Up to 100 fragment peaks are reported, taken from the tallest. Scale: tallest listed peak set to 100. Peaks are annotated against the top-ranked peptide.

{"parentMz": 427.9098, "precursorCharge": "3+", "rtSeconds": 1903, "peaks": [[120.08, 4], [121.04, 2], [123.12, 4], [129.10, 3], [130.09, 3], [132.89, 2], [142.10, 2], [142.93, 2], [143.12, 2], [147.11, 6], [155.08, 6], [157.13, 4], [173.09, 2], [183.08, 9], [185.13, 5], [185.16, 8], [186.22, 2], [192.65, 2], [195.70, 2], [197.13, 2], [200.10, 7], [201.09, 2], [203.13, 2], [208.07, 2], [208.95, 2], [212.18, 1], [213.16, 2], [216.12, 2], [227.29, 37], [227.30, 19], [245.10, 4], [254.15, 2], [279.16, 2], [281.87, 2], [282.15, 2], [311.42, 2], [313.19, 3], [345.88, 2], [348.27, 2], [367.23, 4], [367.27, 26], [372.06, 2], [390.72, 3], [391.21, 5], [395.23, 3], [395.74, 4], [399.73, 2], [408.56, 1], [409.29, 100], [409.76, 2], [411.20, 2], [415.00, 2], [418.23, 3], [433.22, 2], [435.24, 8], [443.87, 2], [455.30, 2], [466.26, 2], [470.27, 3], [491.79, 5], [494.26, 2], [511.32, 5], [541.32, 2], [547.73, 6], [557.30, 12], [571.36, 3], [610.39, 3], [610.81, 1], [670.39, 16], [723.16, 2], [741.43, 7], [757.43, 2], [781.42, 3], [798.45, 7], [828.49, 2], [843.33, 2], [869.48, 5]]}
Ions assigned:
mz,ion
147.11,y1 +K
470.27,y4 +SHV
557.30,y5 +S
279.16,y5 2+
670.39,y6 +I
798.45,y7 +Q
399.73,y7 2+
869.48,y8 +A
435.24,y8 2+
491.79,y9 2+ +I
541.32,y10 2+ +V
201.09,b2 +EA
129.10,y1-H2O
130.09,y1-NH3
781.42,y7-NH3
390.72,y7-H2O 2+
391.21,y7-NH3 2+
183.08,b2-H2O
282.15,b3-H2O
395.23,b4-H2O
466.26,b5-H2O
173.09,a2
313.19,int. IAQ
411.20,int. SSHV
Candidate peptides:
  EAVIAQISSHVK | 99%
Modified residues: none
Molecular formula: C56H96N16O18
Theoretical neutral mass: 1280.7089 Da
Share of listed intensity explained: 26%
Cleavages seen: 8 of 11
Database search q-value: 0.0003
Protein: Disintegrin and metalloproteinase domain-containing protein 10 (ADAM10, O14672)
Residues: 240-251

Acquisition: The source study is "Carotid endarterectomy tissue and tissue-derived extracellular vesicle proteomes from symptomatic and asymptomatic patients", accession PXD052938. Species: Homo sapiens. Peptides were produced with trypsin as the protease. Run on Orbitrap Exploris 480, fragmented with HCD.